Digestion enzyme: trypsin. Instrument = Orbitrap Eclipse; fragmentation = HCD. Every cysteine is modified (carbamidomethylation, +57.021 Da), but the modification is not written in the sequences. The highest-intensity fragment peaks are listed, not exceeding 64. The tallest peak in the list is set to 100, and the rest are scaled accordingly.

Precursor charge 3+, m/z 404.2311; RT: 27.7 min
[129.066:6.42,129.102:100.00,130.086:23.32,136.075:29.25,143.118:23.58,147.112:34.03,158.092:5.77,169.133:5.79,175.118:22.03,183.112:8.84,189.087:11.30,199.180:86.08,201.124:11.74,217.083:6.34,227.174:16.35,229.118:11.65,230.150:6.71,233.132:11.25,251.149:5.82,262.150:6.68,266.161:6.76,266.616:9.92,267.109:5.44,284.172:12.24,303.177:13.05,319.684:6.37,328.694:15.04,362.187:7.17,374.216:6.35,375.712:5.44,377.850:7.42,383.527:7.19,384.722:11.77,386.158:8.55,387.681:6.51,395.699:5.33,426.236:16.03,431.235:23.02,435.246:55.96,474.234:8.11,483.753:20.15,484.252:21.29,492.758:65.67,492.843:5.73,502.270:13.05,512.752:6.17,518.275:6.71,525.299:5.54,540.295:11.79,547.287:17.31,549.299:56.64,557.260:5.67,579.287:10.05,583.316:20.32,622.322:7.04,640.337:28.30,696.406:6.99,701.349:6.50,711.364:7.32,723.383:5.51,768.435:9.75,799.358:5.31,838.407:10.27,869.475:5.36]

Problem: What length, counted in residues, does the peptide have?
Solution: The peptide is 10 residues long.

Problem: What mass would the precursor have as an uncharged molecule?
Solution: The calculation (m/z − 1.00728) × 3 returns 1209.671 Da.

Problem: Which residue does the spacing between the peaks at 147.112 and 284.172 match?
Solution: The residue mass of histidine (H) is 137.059, which matches the gap of 137.060.

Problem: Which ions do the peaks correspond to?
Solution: 129.10 = y1-H2O+, 130.09 = y1-NH3+, 147.11 = y1+, 189.09 = internal DT-CO, 199.18 = a2+, 201.12 = internal LD-CO, 217.08 = internal DT, 227.17 = b2+, 229.12 = internal LD, 230.15 = internal TK, 251.15 = internal LH, 266.16 = y2-H2O+, 284.17 = y2+, 375.71 = y6-H2O++, 384.72 = y6++, 426.24 = y7-H2O++, 435.25 = y7++, 483.75 = y8-H2O++, 484.25 = y8-NH3++, 492.76 = y8++, 540.30 = y9-H2O++, 549.30 = y9++, 622.32 = y5-H2O+, 640.34 = y5+, 768.44 = y6+, 869.48 = y7+

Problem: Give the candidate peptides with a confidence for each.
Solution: LLDTKNELHK
Estimated confidence: 0.99
Other possibilities: n/a
Another precursor seems to contribute: DAKPLGEAGAAGR, charge 3, m/z 404.88; its peaks: 175.12 = y1+, 303.18 = y3+, 374.22 = y4+, 431.24 = y5+, 502.27 = y6+, 525.30 = b5+, 711.36 = b7+